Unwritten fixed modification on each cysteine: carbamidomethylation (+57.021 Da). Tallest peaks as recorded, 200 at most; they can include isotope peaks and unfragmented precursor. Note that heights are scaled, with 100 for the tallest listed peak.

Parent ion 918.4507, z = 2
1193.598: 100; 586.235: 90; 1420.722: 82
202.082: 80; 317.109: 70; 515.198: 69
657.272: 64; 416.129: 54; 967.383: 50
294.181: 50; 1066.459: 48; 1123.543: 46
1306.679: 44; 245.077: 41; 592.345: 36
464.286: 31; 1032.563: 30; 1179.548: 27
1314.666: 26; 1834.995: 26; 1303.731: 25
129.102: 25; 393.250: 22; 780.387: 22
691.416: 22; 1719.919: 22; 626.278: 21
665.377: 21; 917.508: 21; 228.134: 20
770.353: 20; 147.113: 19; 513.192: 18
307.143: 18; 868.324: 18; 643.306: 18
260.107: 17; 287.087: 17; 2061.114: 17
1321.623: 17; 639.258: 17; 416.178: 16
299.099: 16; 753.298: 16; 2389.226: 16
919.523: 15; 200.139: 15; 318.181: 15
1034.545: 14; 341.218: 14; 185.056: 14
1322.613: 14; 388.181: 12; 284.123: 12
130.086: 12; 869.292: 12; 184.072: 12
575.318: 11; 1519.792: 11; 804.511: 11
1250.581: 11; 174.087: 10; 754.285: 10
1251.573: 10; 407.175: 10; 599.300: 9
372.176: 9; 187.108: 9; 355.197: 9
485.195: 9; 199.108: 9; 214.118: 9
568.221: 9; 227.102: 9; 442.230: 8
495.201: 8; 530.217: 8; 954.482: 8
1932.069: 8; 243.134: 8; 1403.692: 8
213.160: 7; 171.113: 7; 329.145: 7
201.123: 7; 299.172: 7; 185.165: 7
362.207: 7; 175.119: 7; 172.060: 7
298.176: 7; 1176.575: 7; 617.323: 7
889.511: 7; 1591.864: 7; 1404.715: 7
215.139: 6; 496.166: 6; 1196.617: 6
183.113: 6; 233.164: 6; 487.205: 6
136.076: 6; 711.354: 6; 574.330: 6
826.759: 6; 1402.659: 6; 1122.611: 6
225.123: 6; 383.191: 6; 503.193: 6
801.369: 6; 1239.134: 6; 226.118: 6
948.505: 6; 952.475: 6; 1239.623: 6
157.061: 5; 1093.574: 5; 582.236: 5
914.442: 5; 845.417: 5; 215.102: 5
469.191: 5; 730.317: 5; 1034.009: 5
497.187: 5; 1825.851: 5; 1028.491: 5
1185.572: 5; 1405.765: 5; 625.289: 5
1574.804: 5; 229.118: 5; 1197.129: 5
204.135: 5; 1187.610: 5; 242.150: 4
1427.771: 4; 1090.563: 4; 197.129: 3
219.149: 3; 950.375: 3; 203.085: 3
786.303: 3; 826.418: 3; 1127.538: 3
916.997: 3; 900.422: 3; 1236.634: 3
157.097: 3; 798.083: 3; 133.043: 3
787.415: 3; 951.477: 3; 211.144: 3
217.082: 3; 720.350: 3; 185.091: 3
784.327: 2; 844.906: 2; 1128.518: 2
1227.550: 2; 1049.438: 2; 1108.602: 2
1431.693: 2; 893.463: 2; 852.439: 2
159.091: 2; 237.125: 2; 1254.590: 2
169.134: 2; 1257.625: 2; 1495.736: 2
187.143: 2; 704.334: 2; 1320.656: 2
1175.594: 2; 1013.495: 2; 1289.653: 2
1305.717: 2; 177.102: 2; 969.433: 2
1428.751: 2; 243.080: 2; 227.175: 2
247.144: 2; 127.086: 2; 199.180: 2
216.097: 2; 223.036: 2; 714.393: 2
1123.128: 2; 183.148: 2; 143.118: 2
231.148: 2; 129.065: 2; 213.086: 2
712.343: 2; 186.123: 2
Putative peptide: NSDVNLCNDLVQAVFK (confidence 99%)
Mods: only the fixed ones; Elemental formula: C78H126N22O27S; Precursor mass error: -0.8 ppm; Explained intensity: 35%; Protein match: Uncharacterized protein (NEMVEDRAFT_v1g208016, A7S7J3); Position in protein: 591-606; Species: Nematostella vectensis; Precursor neutral mass: 1834.887 Da; Specificity: one end was not made by the enzyme
What each peak is:
147.113 → y1+
294.181 → y2+
393.250 → y3+
464.286 → y4+
592.345 → y5+
691.416 → y6+
1193.598 → y10+
1306.679 → y11+
1420.722 → y12+
1519.792 → y13+
202.082 → b2+
317.109 → b3+
416.178 → b4+
530.217 → b5+
643.306 → b6+
129.102 → y1-H2O+
130.086 → y1-NH3+
575.318 → y5-NH3+
1175.594 → y10-H2O+
1176.575 → y10-NH3+
1289.653 → y11-NH3+
1403.692 → y12-NH3+
184.072 → b2-H2O+
185.056 → b2-NH3+
299.099 → b3-H2O+
513.192 → b5-NH3+
625.289 → b6-H2O+
626.278 → b6-NH3+
786.303 → b7-NH3+
174.087 → a2+
388.181 → a4+
299.172 → int VQA
318.181 → int AVF
329.145 → int DVN
341.218 → int LVQ
442.230 → int DVNL
503.193 → int LCND
133.043 → imm C(cam)
203.085 → b2+ iso1

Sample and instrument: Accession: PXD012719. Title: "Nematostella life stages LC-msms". The specimen is from Nematostella vectensis. The proteins had been digested by trypsin. Mass spectrometer used: Q Exactive. Fragment m/z values are singly charged equivalents where a charge could be assigned, and as recorded otherwise.